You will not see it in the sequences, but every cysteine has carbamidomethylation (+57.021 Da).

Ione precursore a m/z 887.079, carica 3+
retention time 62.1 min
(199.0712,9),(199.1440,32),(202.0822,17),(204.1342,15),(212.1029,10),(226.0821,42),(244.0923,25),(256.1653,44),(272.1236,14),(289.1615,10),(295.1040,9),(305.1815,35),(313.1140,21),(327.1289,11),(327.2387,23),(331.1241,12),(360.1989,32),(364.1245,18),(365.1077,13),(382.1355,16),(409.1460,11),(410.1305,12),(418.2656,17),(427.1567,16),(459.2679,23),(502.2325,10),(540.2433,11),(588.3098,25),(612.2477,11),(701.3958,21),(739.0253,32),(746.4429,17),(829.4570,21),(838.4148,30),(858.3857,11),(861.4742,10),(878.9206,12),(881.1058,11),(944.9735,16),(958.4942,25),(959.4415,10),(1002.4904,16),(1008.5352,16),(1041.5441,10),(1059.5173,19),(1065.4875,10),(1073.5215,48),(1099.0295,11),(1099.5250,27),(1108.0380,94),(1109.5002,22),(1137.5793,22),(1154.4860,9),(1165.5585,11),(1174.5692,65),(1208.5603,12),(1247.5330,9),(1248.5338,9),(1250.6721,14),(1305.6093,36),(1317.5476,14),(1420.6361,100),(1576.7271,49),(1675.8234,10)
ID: ENSNPNDNVSNSHLEFDSQLLTGK (0.99)
Modified residues: none
Molecular formula: C110H171N33O44
Calculated monoisotopic mass: 2658.2158 Da
Intensity explained: 38%
Protein: Small ribosomal subunit protein uS4c (rps4, D1J700)
Residues: 154-177
Precursor neutral mass: 2658.215 Da
Ions assigned: 204.1342 -> y2 +GK, 305.1815 -> y3 +T, 418.2656 -> y4 +L, 746.4429 -> y7 +SQL, 861.4742 -> y8 +D, 1008.5352 -> y9 +F, 1137.5793 -> y10 +E, 1250.6721 -> y11 +L, 1675.8234 -> y15, 838.4148 -> y15(2+), 944.9735 -> y17(2+) +NV, 1002.4904 -> y18(2+) +D, 1059.5173 -> y19(2+) +N, 1108.0380 -> y20(2+) +P, 1208.5603 -> y22(2+) +SN, 244.0923 -> b2 +EN, 331.1241 -> b3 +S, 1099.0295 -> y20-H2O(2+), 1099.5250 -> y20-NH3(2+), 226.0821 -> b2-H2O, 313.1140 -> b3-H2O, 427.1567 -> b4-H2O, 1248.5338 -> b23-NH3(2+), 327.1289 -> internal PND, 540.2433 -> internal PNDNV
Likely co-fragmented peptide: VVGVDMTDEQLEVANR, 2+, precursor 887.94. Ions: 199.1440 -> b2, 256.1653 -> b3, 289.1615 -> y2, 360.1989 -> y3, 459.2679 -> y4, 588.3098 -> y5, 701.3958 -> y6, 829.4570 -> y7, 958.4942 -> y8, 1073.5215 -> y9, 1174.5692 -> y10, 1305.6093 -> y11, 1420.6361 -> y12, 1576.7271 -> y14

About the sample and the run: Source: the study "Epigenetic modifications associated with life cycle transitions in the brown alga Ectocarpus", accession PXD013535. Species of origin: Ectocarpus siliculosus. Conditions of this sample: strain: Ec32; material: histones from isolated nuclei; extract: acid-extracted histones, SDS-PAGE gel band, protease digest. For digestion, trypsin was used. The fragmentation method was HCD, and the measurements were made on Q Exactive HF-X.